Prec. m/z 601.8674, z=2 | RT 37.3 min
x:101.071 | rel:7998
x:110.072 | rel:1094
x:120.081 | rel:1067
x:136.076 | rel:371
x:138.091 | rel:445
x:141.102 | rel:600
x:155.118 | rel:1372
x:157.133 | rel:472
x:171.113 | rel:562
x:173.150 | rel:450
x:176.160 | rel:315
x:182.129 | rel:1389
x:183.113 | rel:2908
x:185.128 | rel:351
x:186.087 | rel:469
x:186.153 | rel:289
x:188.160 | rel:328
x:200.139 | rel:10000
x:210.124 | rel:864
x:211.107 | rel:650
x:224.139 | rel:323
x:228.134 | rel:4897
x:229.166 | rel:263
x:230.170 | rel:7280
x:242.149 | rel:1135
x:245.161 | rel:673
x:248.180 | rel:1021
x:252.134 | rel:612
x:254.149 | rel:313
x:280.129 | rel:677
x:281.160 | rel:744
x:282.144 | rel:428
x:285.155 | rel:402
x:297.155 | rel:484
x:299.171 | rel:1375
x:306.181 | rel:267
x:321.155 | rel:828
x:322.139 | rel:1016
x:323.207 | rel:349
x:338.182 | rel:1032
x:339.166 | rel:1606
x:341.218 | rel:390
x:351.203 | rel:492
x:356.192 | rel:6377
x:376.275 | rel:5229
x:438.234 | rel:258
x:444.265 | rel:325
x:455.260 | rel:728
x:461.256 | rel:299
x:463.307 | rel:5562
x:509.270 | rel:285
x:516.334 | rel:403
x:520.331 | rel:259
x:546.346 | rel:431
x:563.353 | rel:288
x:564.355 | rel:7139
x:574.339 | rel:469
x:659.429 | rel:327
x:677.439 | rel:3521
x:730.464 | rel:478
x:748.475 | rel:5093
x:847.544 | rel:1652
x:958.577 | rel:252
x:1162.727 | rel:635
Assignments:
| m/z | ion |
|---|---|
| 376.275 | y1 +K(+229.16) |
| 463.307 | y2 +S |
| 564.355 | y3 +T |
| 677.439 | y4 +L |
| 748.475 | y5 +A |
| 847.544 | y6 +V |
| 228.134 | b2 +NL |
| 356.192 | b3 +Q |
| 455.260 | b4 +V |
| 546.346 | y3-18 |
| 659.429 | y4-18 |
| 730.464 | y5-18 |
| 958.577 | y7-17 |
| 210.124 | b2-18 |
| 211.107 | b2-17 |
| 338.182 | b3-18 |
| 339.166 | b3-17 |
| 438.234 | b4-17 |
| 509.270 | b5-17 |
| 200.139 | a2 |
| 157.133 | internal-AL-28 |
| 171.113 | internal-VA |
| 185.128 | internal-AL |
| 242.149 | internal-LQ |
| 299.171 | internal-QVA |
| 341.218 | internal-LQV |
| 101.071 | Q immonium |
| 230.170 | whole tag |
Candidates, best first:
#1 NLQVALTSK(+229.16) (0.99)
Modifications: a TMT 6/10/11-plex tag on K9
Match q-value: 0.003
From protein: Collagen alpha-3(VI) chain (COL6A3, P12111)
Organism: Homo sapiens
Residues whose order the peaks leave open: N1-L2

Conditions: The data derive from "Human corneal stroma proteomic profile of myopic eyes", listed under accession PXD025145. Sample: Homo sapiens. Experimental condition: run type: fraction series; material: corneal stroma tissue (surgical lenticule); clinical group: myopia; tmt channels: low myopia (3 pools) and high myopia (3 pools); fraction: fraction 8. Digestion was done with trypsin. Measured on Q Exactive (HCD).